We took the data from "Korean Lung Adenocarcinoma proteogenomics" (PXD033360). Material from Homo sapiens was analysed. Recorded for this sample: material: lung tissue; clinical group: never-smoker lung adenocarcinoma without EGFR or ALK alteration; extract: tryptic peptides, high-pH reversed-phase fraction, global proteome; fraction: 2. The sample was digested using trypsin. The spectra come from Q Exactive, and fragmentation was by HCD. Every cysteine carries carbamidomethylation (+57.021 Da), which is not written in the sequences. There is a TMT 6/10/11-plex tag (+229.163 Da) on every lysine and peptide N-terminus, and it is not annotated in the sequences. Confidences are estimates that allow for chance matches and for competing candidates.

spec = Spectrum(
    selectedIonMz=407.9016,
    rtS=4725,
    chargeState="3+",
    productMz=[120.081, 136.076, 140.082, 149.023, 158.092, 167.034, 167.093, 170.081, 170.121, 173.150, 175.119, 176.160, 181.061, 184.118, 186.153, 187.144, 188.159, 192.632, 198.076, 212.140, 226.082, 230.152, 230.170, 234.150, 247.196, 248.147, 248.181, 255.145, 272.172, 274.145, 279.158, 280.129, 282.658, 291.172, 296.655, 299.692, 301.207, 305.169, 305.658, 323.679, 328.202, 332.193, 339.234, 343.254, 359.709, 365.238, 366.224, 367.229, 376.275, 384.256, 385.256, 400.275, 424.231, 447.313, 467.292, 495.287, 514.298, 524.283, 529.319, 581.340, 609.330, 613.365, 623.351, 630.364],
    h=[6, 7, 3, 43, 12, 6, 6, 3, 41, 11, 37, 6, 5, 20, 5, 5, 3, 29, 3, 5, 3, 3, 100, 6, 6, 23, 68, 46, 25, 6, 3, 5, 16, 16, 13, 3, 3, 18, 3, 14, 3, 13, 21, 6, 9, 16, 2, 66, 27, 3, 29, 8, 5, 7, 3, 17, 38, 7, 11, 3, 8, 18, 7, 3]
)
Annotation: 230.170 (whole tag), 367.229 (b1), 255.145 (y2-NH3), 514.298 (y4), 175.119 (y1), 385.256 (y3), 272.172 (y2), 248.147 (b2++), 339.234 (a1), 184.118 (b1++), 613.365 (y5), 305.169 (b3++), 495.287 (b2), 296.655 (b3-NH3++), 158.092 (y1-NH3), 609.330 (b3), 467.292 (a2), 581.340 (a3)
Candidate sequences: {"HQNVQ(+0.98)LPR": "99%"}
Mods: deamidation on Q5
Error: +0.1 ppm
Bonds covered: 7 of 7